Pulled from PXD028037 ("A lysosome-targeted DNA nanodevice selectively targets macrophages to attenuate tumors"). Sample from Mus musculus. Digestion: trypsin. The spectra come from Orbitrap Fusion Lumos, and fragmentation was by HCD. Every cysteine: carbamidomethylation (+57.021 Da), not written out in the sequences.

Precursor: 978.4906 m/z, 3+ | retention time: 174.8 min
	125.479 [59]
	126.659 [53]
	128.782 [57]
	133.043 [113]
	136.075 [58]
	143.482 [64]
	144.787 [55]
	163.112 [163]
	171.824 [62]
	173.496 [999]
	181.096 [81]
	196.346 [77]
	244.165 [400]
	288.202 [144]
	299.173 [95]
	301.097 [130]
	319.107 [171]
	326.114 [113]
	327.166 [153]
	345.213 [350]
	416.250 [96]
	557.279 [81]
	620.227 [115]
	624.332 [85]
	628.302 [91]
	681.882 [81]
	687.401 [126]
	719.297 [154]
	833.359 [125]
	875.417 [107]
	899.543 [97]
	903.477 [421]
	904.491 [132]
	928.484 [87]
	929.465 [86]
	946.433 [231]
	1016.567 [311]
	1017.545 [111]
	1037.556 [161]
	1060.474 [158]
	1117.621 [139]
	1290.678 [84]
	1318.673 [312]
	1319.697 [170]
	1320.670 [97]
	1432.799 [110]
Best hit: ASCVSDVNINPTMIISNTLSESAIATPK, probability 99%
PTMs: only the fixed ones
Monoisotopic mass: 2932.4522 Da
Precursor error: -0.8 ppm
Intensity explained: 48%
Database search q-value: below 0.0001
Protein: Interferon-activable protein 203 (Ifi203, O35368)
Stretches of unproven order: A1-C3, V4-D6, P11-I15, S16-N17, S20-E21, S22-I24, P27-K28
Assignments: imm. C(cam) 133.043; y2+ 244.165; b3-H2O+ 301.097; b3+ 319.107; y3+ 345.213; y4+ 416.250; b6+ 620.227; y7+ 687.401; b7+ 719.297; b8+ 833.359; y9+ 903.477; y18-H2O++ 928.484; b9+ 946.433; y10+ 1016.567; b10+ 1060.474; y11+ 1117.621; y13+ 1318.673